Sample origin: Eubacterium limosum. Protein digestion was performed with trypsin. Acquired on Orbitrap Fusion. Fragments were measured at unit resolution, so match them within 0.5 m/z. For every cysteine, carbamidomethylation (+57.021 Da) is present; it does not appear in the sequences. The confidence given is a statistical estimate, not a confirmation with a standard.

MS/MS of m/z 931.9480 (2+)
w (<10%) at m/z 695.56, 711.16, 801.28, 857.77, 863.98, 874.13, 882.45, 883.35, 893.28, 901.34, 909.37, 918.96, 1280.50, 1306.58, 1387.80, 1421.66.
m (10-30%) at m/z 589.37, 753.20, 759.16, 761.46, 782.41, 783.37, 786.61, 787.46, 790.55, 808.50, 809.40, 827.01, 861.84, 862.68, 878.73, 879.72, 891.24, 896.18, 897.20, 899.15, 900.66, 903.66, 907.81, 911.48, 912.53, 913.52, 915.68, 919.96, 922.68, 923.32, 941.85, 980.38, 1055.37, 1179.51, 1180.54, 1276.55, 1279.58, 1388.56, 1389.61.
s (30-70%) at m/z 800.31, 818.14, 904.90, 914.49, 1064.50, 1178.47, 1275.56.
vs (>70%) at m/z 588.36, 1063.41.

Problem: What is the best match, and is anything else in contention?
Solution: LDINQTDPGTGYPASGTR - 99%

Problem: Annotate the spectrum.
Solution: 588.36 [y6] | 589.37 [y6+i] | 761.46 [y15^2] | 782.41 [b7-18] | 783.37 [b7-17] | 800.31 [b7] | 801.28 [b7+i] | 808.50 [y8] | 809.40 [y8+i] | 818.14 [y16^2] | 909.37 [y9] | 1063.41 [y11] | 1064.50 [y11+i] | 1178.47 [y12] | 1179.51 [y12+i] | 1275.56 [b12] | 1276.55 [b12+i] | 1279.58 [y13] | 1280.50 [y13+i]

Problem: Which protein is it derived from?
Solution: Sulfite reductase subunit C (B2M23_16120, A0AAC9W4C0), residues 85 to 102; it is shared, with other genes numbering 1.

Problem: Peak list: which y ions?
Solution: y6, y8, y9, y11, y12, y13, y15 and y16.